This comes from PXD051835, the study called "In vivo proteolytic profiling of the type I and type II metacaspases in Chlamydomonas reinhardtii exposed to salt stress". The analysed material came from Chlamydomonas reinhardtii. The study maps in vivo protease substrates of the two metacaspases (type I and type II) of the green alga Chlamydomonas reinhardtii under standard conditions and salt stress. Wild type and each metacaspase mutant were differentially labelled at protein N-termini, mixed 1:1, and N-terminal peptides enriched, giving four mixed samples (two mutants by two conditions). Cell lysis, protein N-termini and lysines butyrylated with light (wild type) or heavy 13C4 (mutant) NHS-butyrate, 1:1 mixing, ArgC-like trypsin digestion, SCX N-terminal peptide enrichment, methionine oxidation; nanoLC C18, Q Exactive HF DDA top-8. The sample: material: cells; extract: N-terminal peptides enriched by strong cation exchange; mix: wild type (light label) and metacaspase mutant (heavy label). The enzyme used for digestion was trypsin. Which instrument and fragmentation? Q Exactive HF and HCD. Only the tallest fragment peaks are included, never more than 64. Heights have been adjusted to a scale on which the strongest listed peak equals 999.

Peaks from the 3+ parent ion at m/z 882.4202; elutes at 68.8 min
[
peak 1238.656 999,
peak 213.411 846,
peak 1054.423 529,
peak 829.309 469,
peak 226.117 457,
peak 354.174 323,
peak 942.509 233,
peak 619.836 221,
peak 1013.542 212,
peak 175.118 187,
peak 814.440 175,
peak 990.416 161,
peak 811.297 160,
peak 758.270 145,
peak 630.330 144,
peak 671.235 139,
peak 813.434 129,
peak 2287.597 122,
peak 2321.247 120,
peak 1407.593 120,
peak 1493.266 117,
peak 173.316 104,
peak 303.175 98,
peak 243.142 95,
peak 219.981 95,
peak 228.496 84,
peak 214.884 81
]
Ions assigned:
  175.12 y1
  303.18 y3
  630.33 y6
  814.44 y8
  942.51 y9
  1013.54 y10
  1238.66 y12
  619.84 y12 2+
  671.24 b5
  758.27 b6
  829.31 b7
  1054.42 b9
  1407.59 b12
  811.30 b7-H2O
  990.42 b9-CH4SO
  226.12 int. PQ
  354.17 int. QPQ
Plausible peptides:
  (+42.01)-M(+15.99)EQSHSAPQPQQPQAQALAQQGAR, fairly confident
Mods: acetylation on the N-terminus and oxidation on M1
Elemental formula: C108H173N37O39S
Bonds covered: 11 of 23
Measured neutral mass: 2644.239 Da
Order taken from the database: M1-H5, P8-Q9, P10-Q12, P13-Q14, A17-L18, A19-Q21, G22-A23